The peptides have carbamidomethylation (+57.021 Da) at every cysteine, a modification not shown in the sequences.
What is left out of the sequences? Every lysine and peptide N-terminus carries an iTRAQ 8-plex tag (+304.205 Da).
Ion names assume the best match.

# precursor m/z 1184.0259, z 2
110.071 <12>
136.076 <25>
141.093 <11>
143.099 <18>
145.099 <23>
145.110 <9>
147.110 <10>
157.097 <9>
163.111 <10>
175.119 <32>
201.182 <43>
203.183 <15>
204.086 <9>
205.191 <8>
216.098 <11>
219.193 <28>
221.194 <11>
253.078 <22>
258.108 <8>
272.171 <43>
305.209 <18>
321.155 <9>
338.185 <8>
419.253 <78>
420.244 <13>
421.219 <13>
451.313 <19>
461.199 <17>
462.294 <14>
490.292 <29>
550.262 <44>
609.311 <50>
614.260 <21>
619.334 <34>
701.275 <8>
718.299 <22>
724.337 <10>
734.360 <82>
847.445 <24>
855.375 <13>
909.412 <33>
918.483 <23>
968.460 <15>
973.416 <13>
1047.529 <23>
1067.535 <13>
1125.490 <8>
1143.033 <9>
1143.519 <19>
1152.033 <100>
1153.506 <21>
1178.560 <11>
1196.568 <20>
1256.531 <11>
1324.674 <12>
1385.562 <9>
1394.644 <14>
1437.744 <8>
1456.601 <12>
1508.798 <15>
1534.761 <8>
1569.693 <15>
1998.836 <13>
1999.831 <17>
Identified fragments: {"y1": 175.119, "y2": 338.185, "y4": 614.260, "y7": 973.416, "b1": 419.253, "b2": 490.292, "b3": 619.334, "b4": 734.360, "b5": 847.445, "b6": 918.483, "b7": 1047.529, "b8": 1178.560, "b10": 1394.644, "y2-NH3": 321.155, "y3-CH4SO": 421.219, "y4-CH4SO": 550.262, "y7-CH4SO": 909.412, "y9-CH4SO": 1125.490, "y10-CH4SO": 1256.531, "y11-CH4SO": 1385.562, "y12-CH4SO": 1456.601, "y13-CH4SO": 1569.693, "a2": 462.294, "parent-CH4SO++": 1152.033, "immonium Y": 136.076}
Candidate peptides:
* NAEDLAEMTDMLDEM(ox)YR - confident
PTMs: oxidation on M15 | Elemental formula: C90[13C]7H155N24[15N]O37S3 | Precursor error: -0.4 ppm | Backbone bonds with an ion: 12 of 16 | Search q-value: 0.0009 | Source protein: Laminin subunit beta-1 (C7M84_007646, A0A423TBN1) | Protein positions: 1225-1241 | Residues the ladder does not order: T9-D10, M11-D13, E14-M15

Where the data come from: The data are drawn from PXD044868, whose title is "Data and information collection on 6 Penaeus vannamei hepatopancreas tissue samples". The biological source of the sample is Penaeus vannamei. Experimental condition: material: hepatopancreas; treatment: white spot syndrome virus infection; time: 12 h post infection. Cleaved with trypsin. Acquisition was done on Q Exactive HF.